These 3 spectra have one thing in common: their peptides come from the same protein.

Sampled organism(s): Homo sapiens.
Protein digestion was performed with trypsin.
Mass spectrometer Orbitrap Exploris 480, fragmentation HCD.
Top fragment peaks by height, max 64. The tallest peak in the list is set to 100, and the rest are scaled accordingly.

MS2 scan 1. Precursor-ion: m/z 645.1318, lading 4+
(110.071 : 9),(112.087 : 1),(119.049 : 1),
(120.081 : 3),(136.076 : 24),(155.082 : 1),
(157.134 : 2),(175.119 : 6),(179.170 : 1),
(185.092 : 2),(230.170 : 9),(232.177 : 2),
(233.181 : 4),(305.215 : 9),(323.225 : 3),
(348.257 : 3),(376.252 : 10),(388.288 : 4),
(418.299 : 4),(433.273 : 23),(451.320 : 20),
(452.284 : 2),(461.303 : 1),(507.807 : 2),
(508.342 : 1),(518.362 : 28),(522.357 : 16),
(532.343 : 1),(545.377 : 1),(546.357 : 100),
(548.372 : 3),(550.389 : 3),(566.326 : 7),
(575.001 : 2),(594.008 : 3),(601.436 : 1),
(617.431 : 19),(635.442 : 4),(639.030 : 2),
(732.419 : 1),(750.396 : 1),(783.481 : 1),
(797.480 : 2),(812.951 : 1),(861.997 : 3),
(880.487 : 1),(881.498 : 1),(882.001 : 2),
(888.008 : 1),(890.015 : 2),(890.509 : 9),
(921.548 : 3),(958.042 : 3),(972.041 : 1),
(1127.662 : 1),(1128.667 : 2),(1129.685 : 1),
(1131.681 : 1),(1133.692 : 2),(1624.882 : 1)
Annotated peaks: R-NH3 immonium (112.087); Y immonium (136.076); tag ion (305.215); b1 (418.299); y1 (451.320); y2 (522.357); b9 3+ (575.001); b10 3+ (594.008); y3-H2O (617.431); y3 (635.442); b8 2+ (797.480); b9 2+ (861.997); b10-H2O 2+ (881.498); b10-NH3 2+ (882.001); b10 2+ (890.509); b11 2+ (972.041)
Peptide candidates:
1. (+304.21)-LRK(+304.21)EELSEEGYLAK(+304.21), 0.99

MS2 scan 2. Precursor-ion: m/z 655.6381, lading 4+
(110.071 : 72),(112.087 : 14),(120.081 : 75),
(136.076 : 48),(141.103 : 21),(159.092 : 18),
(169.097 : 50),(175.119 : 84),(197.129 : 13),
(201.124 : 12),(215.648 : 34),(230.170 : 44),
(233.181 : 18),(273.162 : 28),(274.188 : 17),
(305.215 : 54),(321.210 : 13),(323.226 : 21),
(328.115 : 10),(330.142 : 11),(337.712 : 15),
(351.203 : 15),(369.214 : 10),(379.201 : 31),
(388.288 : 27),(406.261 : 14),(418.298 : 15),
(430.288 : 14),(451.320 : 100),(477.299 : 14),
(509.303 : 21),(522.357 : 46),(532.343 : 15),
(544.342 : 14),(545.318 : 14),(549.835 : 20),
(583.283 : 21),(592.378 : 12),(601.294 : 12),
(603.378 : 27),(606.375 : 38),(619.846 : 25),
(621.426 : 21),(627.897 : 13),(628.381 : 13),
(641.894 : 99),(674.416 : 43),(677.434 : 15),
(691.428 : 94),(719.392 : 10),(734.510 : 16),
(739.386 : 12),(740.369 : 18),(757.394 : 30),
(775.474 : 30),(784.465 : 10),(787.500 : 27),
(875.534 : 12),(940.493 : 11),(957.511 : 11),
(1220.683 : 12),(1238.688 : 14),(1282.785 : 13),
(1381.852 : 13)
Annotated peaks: R-NH3 immonium (112.087); int AP-CO (141.103); int AP (169.097); y1 (175.119); int VP (197.129); int IS (201.124); y3 2+ (215.648); y4 2+ (273.162); tag ion (305.215); int PDD (328.115); int PAIS (369.214); y6 2+ (379.201); b1 (406.261); y3 (430.288); b2 (477.299); y4 (545.318); b8 2+ (549.835); int PDDVR (583.283); b9 2+ (606.375); y11 2+ (619.846); b10 2+ (641.894); b11 2+ (691.428); y6-H2O (739.386); y6-NH3 (740.369); y6 (757.394); b13 2+ (775.474); b5-NH3 (784.465); b15 2+ (875.534); y8-NH3 (940.493); y8 (957.511); y11-H2O (1220.683); y11 (1238.688); b10 (1282.785); b11 (1381.852)
Peptide candidates:
1. (+304.21)-TAPARVPTLAVPAISLPDDVRR, 0.99

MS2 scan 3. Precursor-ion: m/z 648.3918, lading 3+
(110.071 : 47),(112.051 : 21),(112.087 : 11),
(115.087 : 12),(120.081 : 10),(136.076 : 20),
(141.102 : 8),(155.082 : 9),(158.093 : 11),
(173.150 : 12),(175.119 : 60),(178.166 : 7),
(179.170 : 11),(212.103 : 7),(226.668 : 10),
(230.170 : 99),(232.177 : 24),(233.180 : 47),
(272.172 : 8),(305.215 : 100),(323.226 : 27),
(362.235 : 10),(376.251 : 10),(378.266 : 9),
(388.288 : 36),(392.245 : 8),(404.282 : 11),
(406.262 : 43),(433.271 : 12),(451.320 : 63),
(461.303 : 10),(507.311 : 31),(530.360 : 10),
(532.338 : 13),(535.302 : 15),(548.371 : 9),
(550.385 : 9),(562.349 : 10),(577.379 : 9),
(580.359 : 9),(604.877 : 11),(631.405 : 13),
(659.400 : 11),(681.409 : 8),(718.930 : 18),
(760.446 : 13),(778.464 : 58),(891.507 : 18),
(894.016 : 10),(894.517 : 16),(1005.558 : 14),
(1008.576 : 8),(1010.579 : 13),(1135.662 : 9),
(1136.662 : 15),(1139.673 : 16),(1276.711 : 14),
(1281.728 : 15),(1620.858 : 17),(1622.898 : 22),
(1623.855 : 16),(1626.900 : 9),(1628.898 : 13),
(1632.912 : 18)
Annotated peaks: tag ion (305.215); a1 (378.266); b1 (406.262); y1 (451.320); b2 (507.311); y2-H2O (562.349); y2 (580.359); int TPK(+304.21) (631.405); int PK(+304.21)E (659.400); y3 (681.409); y7 2+ (718.930); y4-H2O (760.446); y4 (778.464)
Peptide candidates:
1. (+304.21)-TTPK(+304.21)EPTEK(+304.21), 0.99

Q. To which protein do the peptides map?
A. DNA (cytosine-5)-methyltransferase 1 (DNMT1, P26358).